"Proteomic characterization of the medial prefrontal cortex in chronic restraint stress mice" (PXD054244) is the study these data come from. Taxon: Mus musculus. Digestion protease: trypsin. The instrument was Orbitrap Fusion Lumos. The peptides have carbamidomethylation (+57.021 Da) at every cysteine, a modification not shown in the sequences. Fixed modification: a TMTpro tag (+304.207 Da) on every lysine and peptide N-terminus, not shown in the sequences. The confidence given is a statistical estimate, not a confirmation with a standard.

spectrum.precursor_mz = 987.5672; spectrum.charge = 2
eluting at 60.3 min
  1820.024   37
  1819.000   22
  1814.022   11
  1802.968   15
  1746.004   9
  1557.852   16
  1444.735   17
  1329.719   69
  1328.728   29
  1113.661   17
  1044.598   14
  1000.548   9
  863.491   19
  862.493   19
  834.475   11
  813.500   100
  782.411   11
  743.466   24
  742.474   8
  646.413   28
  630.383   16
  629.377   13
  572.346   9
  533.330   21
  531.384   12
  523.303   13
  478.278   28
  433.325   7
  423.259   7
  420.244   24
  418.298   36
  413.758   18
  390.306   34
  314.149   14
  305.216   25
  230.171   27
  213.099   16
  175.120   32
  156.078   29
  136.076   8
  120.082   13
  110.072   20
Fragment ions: 175.120 is y1 | 629.377 is y6 | 813.500 is y8 | 1328.728 is y13 | 418.298 is b1 | 531.384 is b2 | 646.413 is b3 | 862.493 is b5 | 390.306 is a1 | 305.216 is intact tag | 863.491 is b5+i
Leading candidate: LLDSELADALGGLLNR - confident, 99%
Molecular formula: C80[13C]7H149N21[15N]2O28
Error: +4.1 ppm
Explained intensity: 38%
Cleavages seen: 7 of 15
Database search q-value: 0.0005
Source protein: Methionine--tRNA ligase, mitochondrial (Mars2, Q499X9)
Organism: Mus musculus
Residues whose order the peaks leave open: S4-E5, L6-D8, A9-L10, G11-N15